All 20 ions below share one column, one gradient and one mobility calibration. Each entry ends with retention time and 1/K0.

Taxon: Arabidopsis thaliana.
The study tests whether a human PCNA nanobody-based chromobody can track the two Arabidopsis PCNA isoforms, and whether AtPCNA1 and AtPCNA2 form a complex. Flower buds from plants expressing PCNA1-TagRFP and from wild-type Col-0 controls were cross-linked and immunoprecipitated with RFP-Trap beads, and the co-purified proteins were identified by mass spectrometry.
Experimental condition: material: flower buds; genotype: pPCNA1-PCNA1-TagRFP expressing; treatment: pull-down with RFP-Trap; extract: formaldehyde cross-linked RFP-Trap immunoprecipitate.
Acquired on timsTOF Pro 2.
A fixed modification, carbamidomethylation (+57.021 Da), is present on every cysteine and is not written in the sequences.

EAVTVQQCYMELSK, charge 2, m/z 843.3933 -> 1/K0 1.050, RT 39.8 min
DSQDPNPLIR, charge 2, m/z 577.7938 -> 1/K0 0.856, RT 25.9 min
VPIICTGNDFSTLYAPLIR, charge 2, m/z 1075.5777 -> 1/K0 1.201, RT 75.1 min
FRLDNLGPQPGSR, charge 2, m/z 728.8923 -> 1/K0 0.991, RT 33.6 min
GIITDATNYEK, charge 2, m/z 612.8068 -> 1/K0 0.912, RT 27.0 min
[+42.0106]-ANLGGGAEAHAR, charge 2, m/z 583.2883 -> 1/K0 0.909, RT 14.9 min
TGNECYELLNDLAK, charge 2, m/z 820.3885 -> 1/K0 1.037, RT 56.5 min
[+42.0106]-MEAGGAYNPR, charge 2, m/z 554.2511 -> 1/K0 0.896, RT 22.5 min
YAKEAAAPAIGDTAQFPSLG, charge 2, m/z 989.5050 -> 1/K0 1.139, RT 55.1 min
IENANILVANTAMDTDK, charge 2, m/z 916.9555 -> 1/K0 1.081, RT 45.2 min
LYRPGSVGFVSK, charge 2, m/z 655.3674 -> 1/K0 0.931, RT 27.4 min
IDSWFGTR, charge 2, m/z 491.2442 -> 1/K0 0.813, RT 39.4 min
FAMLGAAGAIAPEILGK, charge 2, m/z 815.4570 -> 1/K0 1.067, RT 74.1 min
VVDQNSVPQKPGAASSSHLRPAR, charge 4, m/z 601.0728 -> 1/K0 0.878, RT 13.2 min
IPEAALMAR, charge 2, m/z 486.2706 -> 1/K0 0.803, RT 31.4 min
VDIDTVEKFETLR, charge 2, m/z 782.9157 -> 1/K0 1.072, RT 51.1 min
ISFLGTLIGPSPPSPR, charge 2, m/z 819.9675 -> 1/K0 1.054, RT 71.5 min
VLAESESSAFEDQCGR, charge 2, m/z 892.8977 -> 1/K0 1.054, RT 24.1 min
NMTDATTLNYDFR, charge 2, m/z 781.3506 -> 1/K0 1.011, RT 42.7 min
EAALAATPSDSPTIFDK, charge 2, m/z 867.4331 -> 1/K0 1.070, RT 45.6 min